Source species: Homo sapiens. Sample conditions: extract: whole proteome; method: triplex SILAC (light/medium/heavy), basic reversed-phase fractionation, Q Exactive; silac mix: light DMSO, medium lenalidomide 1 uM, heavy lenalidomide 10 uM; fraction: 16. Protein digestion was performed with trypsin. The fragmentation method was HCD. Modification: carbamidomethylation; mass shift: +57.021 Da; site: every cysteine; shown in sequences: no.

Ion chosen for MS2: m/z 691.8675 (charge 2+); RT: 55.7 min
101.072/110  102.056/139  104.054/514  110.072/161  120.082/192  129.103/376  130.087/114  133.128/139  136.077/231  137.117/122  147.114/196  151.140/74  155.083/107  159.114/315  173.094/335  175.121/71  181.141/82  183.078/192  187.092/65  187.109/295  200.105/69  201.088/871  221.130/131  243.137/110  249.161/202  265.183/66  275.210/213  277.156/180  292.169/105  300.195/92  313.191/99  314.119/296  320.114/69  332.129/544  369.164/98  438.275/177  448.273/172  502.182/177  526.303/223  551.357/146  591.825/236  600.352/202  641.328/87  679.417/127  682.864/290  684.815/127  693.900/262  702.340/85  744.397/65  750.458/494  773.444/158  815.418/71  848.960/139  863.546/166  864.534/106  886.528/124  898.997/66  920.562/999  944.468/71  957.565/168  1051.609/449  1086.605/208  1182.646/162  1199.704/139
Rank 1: EAMMGLAQLYKK
Posterior probability: 50%
Other contenders: EAMMGLAQIYKK - 50%
The sequence fits with Ile and with Leu.
Observed mass: 1381.720 Da
Fragment matches for the leading candidate: immonium Q at 101.072, a1 at 102.056, immonium M at 104.054, y1-H2O at 129.103, y1-NH3 at 130.087, immonium Y at 136.077, y1 at 147.114, a2 at 173.094, b2-H2O at 183.078, AQ internal at 200.105, b2 at 201.088, LY-CO internal at 249.161, y2 at 275.210, LY internal at 277.156, YK internal at 292.169, LAQ internal at 313.191, b3-H2O at 314.119, MMG internal at 320.114, b3 at 332.129, y3 at 438.275, b5-H2O at 502.182, y9++ at 526.303, y4 at 551.357, y10++ at 591.825, y5 at 679.417, parent-H2O++ at 682.864, y6 at 750.458, y7 at 863.546, y8 at 920.562, y9 at 1051.609, y10 at 1182.646